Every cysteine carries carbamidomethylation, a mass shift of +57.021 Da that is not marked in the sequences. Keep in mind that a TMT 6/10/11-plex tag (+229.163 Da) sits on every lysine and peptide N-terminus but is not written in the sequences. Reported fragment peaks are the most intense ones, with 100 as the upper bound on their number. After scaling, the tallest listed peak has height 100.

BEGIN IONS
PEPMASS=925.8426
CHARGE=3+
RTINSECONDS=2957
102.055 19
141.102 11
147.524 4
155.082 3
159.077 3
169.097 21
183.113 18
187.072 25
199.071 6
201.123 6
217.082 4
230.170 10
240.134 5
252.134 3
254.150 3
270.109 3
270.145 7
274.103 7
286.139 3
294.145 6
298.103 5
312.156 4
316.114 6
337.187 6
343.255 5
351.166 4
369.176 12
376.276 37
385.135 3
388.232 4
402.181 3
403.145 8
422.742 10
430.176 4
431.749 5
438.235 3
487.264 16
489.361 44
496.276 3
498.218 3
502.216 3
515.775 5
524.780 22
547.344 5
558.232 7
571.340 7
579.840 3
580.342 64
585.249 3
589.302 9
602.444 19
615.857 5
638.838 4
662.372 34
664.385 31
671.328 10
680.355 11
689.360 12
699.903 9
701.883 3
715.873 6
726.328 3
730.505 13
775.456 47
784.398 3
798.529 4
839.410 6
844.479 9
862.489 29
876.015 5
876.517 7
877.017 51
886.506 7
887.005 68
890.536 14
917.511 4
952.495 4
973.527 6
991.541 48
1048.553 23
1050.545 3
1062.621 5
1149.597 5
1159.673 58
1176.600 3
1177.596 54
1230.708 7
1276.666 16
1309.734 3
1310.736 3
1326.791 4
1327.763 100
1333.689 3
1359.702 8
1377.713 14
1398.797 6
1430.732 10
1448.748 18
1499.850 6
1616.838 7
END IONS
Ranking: {"LGFDISEGEVTAPAPATCQILK": "99%"}
Modified residues: only the fixed ones
Formula: C118[13C]8H205N27[15N]2O38S
Monoisotopic mass: 2774.4930 Da
Explained intensity: 70%
Backbone bonds with an ion: 18 of 21
Ions assigned: {"102.055": "imm E", "141.102": "AP-CO internal", "159.077": "EG-CO internal", "169.097": "AP internal", "183.113": "IS-H2O internal", "187.072": "EG internal", "199.071": "SE-H2O internal", "201.123": "IS internal", "217.082": "SE internal", "230.170": "cleaved tag", "240.134": "APA internal", "252.134": "TAP-H2O internal", "270.145": "TAP internal", "274.103": "SEG internal", "286.139": "GEV internal", "298.103": "EGE-H2O internal", "316.114": "EGE internal", "337.187": "APAP internal", "343.255": "b1", "376.276": "y1", "402.181": "CQI internal", "403.145": "SEGE internal", "430.176": "PATC internal", "438.235": "PAPAT internal", "489.361": "y2", "547.344": "b3", "558.232": "PATCQ internal", "571.340": "y8-H2O^2", "580.342": "y8^2", "602.444": "y3", "615.857": "y9^2", "662.372": "b4", "664.385": "y10^2", "699.903": "y11^2", "730.505": "y4", "775.456": "b5", "844.479": "b6-H2O", "862.489": "b6", "890.536": "y5", "973.527": "b7-H2O", "1048.553": "b8", "1062.621": "y7", "1149.597": "a9", "1159.673": "y8", "1177.596": "b9", "1230.708": "y9", "1276.666": "b10", "1310.736": "y10-NH3", "1327.763": "y10", "1359.702": "b11-H2O", "1377.713": "b11", "1398.797": "y11", "1430.732": "b12-H2O", "1448.748": "b12", "1499.850": "y12", "1616.838": "b14"}

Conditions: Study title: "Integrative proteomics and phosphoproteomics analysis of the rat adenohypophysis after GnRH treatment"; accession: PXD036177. The biological source of the sample is Rattus norvegicus. Proteolysis was carried out with trypsin. The peptide ions were fragmented by HCD; the mass spectrometer was Q Exactive HF.